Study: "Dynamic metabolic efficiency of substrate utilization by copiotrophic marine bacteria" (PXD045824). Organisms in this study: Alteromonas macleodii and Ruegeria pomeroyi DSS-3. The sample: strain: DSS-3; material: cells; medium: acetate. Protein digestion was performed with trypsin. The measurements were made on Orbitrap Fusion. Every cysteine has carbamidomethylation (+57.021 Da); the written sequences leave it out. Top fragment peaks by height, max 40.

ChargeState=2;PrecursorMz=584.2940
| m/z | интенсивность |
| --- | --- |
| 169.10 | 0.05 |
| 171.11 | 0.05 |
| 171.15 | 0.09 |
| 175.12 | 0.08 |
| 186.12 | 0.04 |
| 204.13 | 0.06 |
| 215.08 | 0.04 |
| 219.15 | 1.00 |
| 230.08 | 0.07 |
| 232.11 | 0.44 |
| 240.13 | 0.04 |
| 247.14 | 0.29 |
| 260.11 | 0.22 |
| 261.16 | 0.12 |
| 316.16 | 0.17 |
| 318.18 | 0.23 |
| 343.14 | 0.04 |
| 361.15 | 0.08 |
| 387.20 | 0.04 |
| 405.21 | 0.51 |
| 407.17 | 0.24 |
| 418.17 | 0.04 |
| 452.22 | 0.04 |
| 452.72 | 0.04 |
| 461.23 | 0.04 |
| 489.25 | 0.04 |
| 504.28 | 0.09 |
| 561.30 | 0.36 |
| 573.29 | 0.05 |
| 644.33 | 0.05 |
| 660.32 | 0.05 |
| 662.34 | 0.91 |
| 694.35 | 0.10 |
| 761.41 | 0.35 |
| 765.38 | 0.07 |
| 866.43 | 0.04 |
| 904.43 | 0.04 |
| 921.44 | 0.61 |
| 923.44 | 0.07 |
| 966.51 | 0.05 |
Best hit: FVCVTGVSGGGK (0.99)
Mods: only the fixed ones | Elemental formula: C50H82N14O16S | Monoisotopic mass: 1166.5754 Da | Precursor error: -1.7 ppm | Bonds covered: 9 of 11 | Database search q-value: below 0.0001 | From protein: UvrABC system protein A (uvrA, Q5LRB1) | Location: 659-670 | Organism: Ruegeria pomeroyi
Identified fragments:
m/z 219.15: a2
m/z 662.34: y8
m/z 921.44: y10
m/z 405.21: y5
m/z 232.11: int(VC-CO)
m/z 561.30: y7
m/z 761.41: y9
m/z 247.14: b2
m/z 407.17: b3
m/z 318.18: y4
m/z 260.11: int(VC)
m/z 261.16: y3
m/z 504.28: y6
m/z 361.15: int(CVT)
m/z 204.13: y2
m/z 644.33: y8-H2O
m/z 418.17: int(CVTG)
m/z 452.72: y10-NH3^2
m/z 452.22: y10-H2O^2
m/z 343.14: int(CVT-H2O)
m/z 461.23: y10^2
m/z 387.20: y5-H2O
m/z 186.12: y2-H2O